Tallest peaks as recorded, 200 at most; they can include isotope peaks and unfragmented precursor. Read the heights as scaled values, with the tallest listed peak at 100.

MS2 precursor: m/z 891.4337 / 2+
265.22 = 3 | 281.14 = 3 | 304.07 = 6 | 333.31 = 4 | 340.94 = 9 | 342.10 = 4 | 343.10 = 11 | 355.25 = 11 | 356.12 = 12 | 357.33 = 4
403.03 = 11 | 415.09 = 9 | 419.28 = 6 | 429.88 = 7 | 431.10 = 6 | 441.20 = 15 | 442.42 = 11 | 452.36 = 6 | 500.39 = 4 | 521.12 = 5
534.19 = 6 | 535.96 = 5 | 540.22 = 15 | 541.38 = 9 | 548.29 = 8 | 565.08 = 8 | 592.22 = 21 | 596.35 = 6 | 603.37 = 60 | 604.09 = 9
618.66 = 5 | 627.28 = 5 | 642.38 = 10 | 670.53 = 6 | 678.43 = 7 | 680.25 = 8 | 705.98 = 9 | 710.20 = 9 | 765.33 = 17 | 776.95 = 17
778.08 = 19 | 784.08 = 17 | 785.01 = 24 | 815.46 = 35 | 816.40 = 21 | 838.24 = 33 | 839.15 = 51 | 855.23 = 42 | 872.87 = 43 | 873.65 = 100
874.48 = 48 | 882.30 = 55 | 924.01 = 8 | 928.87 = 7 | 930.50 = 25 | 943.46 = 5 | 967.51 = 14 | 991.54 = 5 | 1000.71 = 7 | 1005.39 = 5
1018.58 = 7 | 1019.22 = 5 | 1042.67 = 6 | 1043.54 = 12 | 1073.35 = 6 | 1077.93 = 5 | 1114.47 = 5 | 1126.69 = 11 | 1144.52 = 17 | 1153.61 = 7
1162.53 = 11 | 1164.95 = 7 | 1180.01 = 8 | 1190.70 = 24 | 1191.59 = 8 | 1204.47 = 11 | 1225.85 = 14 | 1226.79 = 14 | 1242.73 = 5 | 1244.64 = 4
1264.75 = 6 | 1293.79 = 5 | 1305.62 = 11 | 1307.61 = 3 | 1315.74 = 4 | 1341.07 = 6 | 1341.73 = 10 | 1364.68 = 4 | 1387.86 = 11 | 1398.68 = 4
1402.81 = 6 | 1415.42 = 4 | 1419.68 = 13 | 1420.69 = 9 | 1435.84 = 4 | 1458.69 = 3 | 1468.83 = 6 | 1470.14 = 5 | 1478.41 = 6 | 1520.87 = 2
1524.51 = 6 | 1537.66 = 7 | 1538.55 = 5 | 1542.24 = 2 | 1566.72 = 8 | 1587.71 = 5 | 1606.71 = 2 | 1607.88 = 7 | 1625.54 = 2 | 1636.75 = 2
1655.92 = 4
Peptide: SKFGGDFLDFQVHER
Confidence: 0.99
Chemical formula: C81H116N22O24
Matched intensity: 30%
Backbone bonds with an ion: 12 of 14
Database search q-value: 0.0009
Protein match: Actin-related protein 7 (ARP7, Q12406)
Protein positions: 182-196
Species: Saccharomyces cerevisiae
Assigned peaks: y2 at 304.07; y3 at 441.20; y4 at 540.22; b6 at 592.22; y13^2+ at 784.08; y6 at 815.46; y6 13C at 816.40; y14-H2O^2+ at 839.15; precursor-H2O^2+ at 882.30; y7 at 930.50; b9 at 967.51; y8 at 1043.54; b10 at 1114.47; y9 at 1190.70; y9 13C at 1191.59; b11 at 1242.73; y10 at 1305.62; b12 at 1341.73; y12 at 1419.68; y12 13C at 1420.69; y13 at 1566.72; b14 at 1607.88

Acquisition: The sample under study is from Saccharomyces cerevisiae. Experimental condition: material: Snf2-GFP affinity purification; extract: GFP nanobody pull-down, in-gel trypsin digest. Proteins were proteolysed with trypsin. Acquisition instrument: Orbitrap Fusion. Fragments were measured at unit resolution, so match them within 0.5 m/z.